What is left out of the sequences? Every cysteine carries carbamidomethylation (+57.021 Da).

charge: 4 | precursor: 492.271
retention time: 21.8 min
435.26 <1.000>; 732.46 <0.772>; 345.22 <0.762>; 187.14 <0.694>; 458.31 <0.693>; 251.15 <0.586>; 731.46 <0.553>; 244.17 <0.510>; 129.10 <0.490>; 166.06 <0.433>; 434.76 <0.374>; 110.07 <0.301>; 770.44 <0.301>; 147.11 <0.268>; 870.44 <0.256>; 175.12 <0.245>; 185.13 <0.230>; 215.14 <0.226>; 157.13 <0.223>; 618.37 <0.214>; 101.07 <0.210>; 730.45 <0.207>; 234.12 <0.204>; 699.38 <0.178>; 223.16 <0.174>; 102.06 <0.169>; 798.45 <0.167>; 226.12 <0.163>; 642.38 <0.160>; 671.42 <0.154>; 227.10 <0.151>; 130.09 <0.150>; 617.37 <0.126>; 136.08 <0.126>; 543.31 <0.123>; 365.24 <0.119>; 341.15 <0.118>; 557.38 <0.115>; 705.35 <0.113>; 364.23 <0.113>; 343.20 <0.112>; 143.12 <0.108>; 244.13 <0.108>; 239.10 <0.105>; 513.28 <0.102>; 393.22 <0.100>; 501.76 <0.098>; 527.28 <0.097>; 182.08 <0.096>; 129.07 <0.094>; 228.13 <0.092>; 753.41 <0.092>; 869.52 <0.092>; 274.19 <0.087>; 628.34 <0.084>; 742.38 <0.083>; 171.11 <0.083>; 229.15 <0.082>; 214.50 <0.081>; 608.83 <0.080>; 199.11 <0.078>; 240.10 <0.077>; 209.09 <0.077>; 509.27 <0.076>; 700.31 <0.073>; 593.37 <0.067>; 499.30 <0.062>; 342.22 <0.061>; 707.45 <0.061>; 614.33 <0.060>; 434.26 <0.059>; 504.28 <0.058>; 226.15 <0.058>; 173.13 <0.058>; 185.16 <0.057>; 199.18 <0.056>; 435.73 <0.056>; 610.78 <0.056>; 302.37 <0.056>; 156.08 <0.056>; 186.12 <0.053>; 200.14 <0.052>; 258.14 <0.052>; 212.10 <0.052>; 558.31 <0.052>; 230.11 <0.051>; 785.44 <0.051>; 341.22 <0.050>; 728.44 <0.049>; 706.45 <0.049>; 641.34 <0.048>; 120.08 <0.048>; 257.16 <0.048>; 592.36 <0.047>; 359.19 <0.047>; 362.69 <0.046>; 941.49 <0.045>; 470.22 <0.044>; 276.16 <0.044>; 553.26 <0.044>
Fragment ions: 175.12 -> y(1), 274.19 -> y(2), 345.22 -> y(3), 458.31 -> y(4), 557.38 -> y(5), 671.42 -> y(6), 244.13 -> b(2), 470.22 -> b(4), 700.31 -> b(6), 941.49 -> b(8), 705.35 -> b(12)(2+), 257.16 -> y(2)-NH3, 504.28 -> y(9)-H2O(2+), 226.12 -> b(2)-H2O, 227.10 -> b(2)-NH3, 553.26 -> b(5)-H2O, 101.07 -> imm. Q, 102.06 -> imm. E
First choice: DKPETELKQPENVIAVR
Certainty: high, 99%
Elemental formula: C85H144N24O29 | Calculated monoisotopic mass: 1965.0531 Da | Share of listed intensity explained: 20% | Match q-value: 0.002

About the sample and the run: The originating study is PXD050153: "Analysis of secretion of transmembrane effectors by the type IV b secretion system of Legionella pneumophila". The biological material was derived from Legionella pneumophila. The proteins had been digested by trypsin. Spectra were acquired by HCD fragmentation; the instrument was Q Exactive.